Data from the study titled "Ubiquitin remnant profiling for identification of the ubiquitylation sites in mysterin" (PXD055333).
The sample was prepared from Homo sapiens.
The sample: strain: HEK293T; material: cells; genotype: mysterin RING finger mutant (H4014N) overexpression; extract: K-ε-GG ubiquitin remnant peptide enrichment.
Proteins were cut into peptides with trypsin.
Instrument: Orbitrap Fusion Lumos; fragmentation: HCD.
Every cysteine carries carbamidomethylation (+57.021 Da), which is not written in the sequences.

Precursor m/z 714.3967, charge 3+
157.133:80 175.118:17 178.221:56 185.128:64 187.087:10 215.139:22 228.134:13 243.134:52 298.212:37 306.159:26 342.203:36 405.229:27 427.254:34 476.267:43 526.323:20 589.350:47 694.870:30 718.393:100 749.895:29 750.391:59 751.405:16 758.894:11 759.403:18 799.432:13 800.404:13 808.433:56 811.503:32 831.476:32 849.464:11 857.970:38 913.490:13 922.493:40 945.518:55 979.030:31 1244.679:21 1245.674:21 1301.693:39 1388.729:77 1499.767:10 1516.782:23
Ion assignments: a2 (157.133), y1 (175.118), b2 (185.128), int(LE-28) (215.139), int(VQ) (228.134), int(LE) (243.134), b3 (298.212), y2 (306.159), int(LEV) (342.203), y3 (405.229), b4 (427.254), y4 (476.267), b5 (526.323), y5 (589.350), y12(2+) (694.870), y6 (718.393), y13-18(2+) (749.895), y13-17(2+) (750.391), y13(2+) (758.894), y14-18(2+) (799.432), y14(2+) (808.433), y7 (831.476), y15(2+) (857.970), y16-18(2+) (913.490), y16(2+) (922.493), y8 (945.518), y17(2+) (979.030), y10 (1244.679), y10 isotope (1245.674), y11 (1301.693), y12 (1388.729), y13-17 (1499.767), y13 (1516.782)
Putative peptide: ALLEVVQSGGK[GG]NIELAVMR, 0.99
Modified residues: a diglycine remnant of ubiquitin on K11; Bonds covered: 16 of 18; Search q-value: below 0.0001; Protein: Proteasome subunit alpha type-7 (PSMA7, O14818); Taxon: Homo sapiens; Neutral mass: 2140.168 Da